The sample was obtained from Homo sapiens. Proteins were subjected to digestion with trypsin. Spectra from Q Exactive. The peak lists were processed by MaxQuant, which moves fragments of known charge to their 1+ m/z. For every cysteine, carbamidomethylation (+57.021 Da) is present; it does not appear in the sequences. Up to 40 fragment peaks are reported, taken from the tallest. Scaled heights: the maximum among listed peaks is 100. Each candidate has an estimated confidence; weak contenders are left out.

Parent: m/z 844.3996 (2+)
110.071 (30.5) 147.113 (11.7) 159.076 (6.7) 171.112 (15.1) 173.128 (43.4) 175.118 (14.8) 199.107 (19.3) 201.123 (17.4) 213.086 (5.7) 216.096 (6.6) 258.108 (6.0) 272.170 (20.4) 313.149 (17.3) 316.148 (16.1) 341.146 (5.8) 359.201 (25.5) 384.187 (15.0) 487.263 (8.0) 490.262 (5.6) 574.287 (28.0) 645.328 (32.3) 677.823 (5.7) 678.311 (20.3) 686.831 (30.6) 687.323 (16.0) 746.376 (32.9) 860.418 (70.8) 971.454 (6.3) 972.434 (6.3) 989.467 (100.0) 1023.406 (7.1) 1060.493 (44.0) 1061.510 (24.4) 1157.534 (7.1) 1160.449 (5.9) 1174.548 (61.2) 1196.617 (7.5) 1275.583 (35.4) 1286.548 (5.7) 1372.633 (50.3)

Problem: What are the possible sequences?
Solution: SLDPTNAENTASQSPR
Assignment confidence: 99%

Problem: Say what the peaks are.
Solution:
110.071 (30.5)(?) 147.113 (11.7)(?) 159.076 (6.7)(internal-AS) 171.112 (15.1)(internal-PT-28) 173.128 (43.4)(a2) 175.118 (14.8)(y1) 199.107 (19.3)(internal-PT) 201.123 (17.4)(b2) 213.086 (5.7)(internal-DP) 216.096 (6.6)(internal-TN) 258.108 (6.0)(?) 272.170 (20.4)(y2) 313.149 (17.3)(internal-PTN) 316.148 (16.1)(b3) 341.146 (5.8)(?) 359.201 (25.5)(y3) 384.187 (15.0)(internal-PTNA) 487.263 (8.0)(y4) 490.262 (5.6)(?) 574.287 (28.0)(y5) 645.328 (32.3)(y6) 677.823 (5.7)(y13-18(2+)) 678.311 (20.3)(y13-17(2+)) 686.831 (30.6)(y13(2+)) 687.323 (16.0)(?) 746.376 (32.9)(y7) 860.418 (70.8)(y8) 971.454 (6.3)(y9-18) 972.434 (6.3)(y9-17) 989.467 (100.0)(y9) 1023.406 (7.1)(?) 1060.493 (44.0)(y10) 1061.510 (24.4)(?) 1157.534 (7.1)(y11-17) 1160.449 (5.9)(?) 1174.548 (61.2)(y11) 1196.617 (7.5)(?) 1275.583 (35.4)(y12) 1286.548 (5.7)(?) 1372.633 (50.3)(y13)

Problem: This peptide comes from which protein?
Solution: Death domain-associated protein 6 (DAXX, Q9UER7), residues 165 to 180.

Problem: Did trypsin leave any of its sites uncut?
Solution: The peptide contains none.

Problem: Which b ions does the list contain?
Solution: b2 and b3.

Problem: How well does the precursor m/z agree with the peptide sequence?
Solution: The error is +2.2 ppm, given a calculated m/z of 844.3977.